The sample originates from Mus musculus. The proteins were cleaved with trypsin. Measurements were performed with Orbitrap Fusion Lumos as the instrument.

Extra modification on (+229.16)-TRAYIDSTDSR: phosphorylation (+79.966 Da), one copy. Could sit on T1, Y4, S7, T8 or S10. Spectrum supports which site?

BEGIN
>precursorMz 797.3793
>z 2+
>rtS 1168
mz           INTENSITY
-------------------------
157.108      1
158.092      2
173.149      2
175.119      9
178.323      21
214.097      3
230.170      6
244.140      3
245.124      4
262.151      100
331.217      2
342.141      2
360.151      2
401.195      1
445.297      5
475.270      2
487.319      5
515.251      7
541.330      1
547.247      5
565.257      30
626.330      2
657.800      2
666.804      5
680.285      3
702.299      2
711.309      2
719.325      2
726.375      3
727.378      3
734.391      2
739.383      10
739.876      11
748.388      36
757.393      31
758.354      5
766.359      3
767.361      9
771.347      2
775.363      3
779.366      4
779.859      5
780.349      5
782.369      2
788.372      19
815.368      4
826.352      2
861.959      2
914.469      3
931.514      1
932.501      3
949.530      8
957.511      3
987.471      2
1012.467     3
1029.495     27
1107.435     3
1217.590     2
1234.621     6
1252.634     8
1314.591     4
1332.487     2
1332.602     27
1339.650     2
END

Site assignment: Y4 ((+229.16)-TRAY(+79.97)IDSTDSR). The ions b1 at 331.217, b2 at 487.319 and y9 at 1107.435 fit Y4 and not T1. A fit to b6^2+ at 515.251, y5 at 565.257 and b6 at 1029.495 is obtained with Y4 and not with S7. b6^2+ at 515.251, y5 at 565.257 and b6 at 1029.495: consistent with Y4, not with T8.

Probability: 99%
Assigned peaks: 157.108 y1-18, 158.092 y1-17, 175.119 y1, 230.170 whole tag, 244.140 y2-18, 245.124 y2-17, 262.151 y2, 331.217 b1, 360.151 y3-17, 487.319 b2, 515.251 b6^2+, 541.330 b3-17, 547.247 y5-18, 565.257 y5, 657.800 b9-18^2+, 666.804 b9^2+, 680.285 y6, 748.388 precursor-98^2+, 775.363 y7-18, 788.372 precursor-18^2+, 914.469 b5, 1012.467 b6-17, 1029.495 b6, 1107.435 y9, 1314.591 b9-18, 1332.602 b9